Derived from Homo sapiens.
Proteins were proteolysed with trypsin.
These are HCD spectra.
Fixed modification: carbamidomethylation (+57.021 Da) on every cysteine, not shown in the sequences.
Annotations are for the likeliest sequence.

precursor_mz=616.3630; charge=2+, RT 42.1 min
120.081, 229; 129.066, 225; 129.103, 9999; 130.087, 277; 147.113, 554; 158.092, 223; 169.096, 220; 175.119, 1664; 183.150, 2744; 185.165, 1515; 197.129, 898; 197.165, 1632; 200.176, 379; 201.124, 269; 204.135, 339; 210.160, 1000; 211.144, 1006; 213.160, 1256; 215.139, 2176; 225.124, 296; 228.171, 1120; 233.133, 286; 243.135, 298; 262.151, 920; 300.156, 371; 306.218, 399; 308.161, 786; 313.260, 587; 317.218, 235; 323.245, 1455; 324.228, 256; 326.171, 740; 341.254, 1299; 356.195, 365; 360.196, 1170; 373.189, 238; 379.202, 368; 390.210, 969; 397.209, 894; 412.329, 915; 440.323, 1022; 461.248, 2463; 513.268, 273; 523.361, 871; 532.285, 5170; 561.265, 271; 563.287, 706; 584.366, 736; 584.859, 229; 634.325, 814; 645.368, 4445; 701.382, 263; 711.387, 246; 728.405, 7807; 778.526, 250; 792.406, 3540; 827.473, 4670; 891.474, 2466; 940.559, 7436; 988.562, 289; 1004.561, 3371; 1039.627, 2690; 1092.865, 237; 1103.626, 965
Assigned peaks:
mz,ion
175.119,y_1
262.151,y_2
390.210,y_3
461.248,y_4
532.285,y_5
645.368,y_6
792.406,y_7
891.474,y_8
1004.561,y_9
1103.626,y_10
228.171,b_2
341.254,b_3
440.323,b_4
158.092,y_1-17
728.405,y_7-64
827.473,y_8-64
940.559,y_9-64
1039.627,y_10-64
210.160,b_2-18
211.144,b_2-17
323.245,b_3-18
324.228,b_3-17
523.361,b_5-64
200.176,a_2
313.260,a_3
412.329,a_4
584.366,parent-64^2
360.196,int. LVM[Oxidation]
Proposed sequence: KVLVM[Oxidation]LAAQSR
Confidence: very high, 99%
Molecular formula: C53H98N16O15S | Theoretical neutral mass: 1230.7118 Da | Precursor error: -0.3 ppm | Matched intensity: 66% | Bond coverage: 10 of 10 | Source protein: FAST kinase domain-containing protein 4 (TBRG4, Q969Z0) | Protein positions: 260-270 | Taxon: Homo sapiens | Precursor neutral mass: 1230.711 Da | Residues the ladder does not order: none